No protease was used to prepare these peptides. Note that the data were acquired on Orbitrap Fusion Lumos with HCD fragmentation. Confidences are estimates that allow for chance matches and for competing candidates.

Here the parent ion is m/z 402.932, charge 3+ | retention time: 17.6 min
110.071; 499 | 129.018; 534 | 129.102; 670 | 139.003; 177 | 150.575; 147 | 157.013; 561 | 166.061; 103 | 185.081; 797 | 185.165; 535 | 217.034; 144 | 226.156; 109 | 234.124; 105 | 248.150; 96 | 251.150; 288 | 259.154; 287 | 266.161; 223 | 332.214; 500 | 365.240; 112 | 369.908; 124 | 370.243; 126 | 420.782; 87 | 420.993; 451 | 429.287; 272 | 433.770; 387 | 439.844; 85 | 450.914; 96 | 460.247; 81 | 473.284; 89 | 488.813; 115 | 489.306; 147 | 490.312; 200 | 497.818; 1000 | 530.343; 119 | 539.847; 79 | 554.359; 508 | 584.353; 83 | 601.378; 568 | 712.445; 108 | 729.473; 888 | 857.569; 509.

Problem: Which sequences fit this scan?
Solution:
- VLHKKALRNK (0.99)

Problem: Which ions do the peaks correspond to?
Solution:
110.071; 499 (immonium H) | 129.018; 534 (none) | 129.102; 670 (y1-H2O) | 139.003; 177 (none) | 150.575; 147 (none) | 157.013; 561 (none) | 166.061; 103 (none) | 185.081; 797 (none) | 185.165; 535 (a2) | 217.034; 144 (none) | 226.156; 109 (none) | 234.124; 105 (none) | 248.150; 96 (none) | 251.150; 288 (int(LH)) | 259.154; 287 (none) | 266.161; 223 (int(HK)) | 332.214; 500 (y8+++) | 365.240; 112 (y6++) | 369.908; 124 (y9+++) | 370.243; 126 (y9+++ 13C) | 420.782; 87 (none) | 420.993; 451 (none) | 429.287; 272 (y7++) | 433.770; 387 (none) | 439.844; 85 (none) | 450.914; 96 (none) | 460.247; 81 (none) | 473.284; 89 (none) | 488.813; 115 (none) | 489.306; 147 (y8-NH3++) | 490.312; 200 (none) | 497.818; 1000 (y8++) | 530.343; 119 (y4) | 539.847; 79 (none) | 554.359; 508 (y9++) | 584.353; 83 (y5-NH3) | 601.378; 568 (y5) | 712.445; 108 (y6-NH3) | 729.473; 888 (y6) | 857.569; 509 (y7).